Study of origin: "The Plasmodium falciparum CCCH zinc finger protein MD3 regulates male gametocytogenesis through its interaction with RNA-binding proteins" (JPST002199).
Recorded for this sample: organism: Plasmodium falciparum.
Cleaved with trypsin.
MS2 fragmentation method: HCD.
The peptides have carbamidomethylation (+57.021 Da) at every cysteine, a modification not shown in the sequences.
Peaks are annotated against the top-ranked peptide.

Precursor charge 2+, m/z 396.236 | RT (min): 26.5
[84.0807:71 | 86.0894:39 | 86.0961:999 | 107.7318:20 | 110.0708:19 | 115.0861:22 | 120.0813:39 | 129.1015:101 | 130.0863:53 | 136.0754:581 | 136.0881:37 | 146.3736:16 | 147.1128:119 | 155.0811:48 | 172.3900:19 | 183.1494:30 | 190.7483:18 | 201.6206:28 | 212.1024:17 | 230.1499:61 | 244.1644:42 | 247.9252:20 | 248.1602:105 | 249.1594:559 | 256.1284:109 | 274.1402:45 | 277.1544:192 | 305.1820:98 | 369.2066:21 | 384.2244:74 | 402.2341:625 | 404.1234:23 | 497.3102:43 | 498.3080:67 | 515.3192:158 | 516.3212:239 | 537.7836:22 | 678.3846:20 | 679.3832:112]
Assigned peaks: y1 +K = 147.1128 | y2 +T = 248.1602 | y3 +G = 305.1820 | y4 +P = 402.2341 | y4++ = 201.6206 | y5 +I = 515.3192 | y6 +Y = 678.3846 | b2 +LY = 277.1544 | y1-H2O = 129.1015 | y1-NH3 = 130.0863 | y2-H2O = 230.1499 | y4-H2O = 384.2244 | y5-H2O = 497.3102 | a2 = 249.1594 | int(PG) = 155.0811 | int(PGT) = 256.1284 | Imm-K-NH3 = 84.0807 | Imm-L/I = 86.0961 | Imm-Y = 136.0754
Possible sequences:
1. LYIPGTK	0.99
Modified residues: none
Formula: C38H62N8O10
Theoretical neutral mass: 790.4589 Da
Matched intensity: 82%
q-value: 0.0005
Stretches of unproven order: none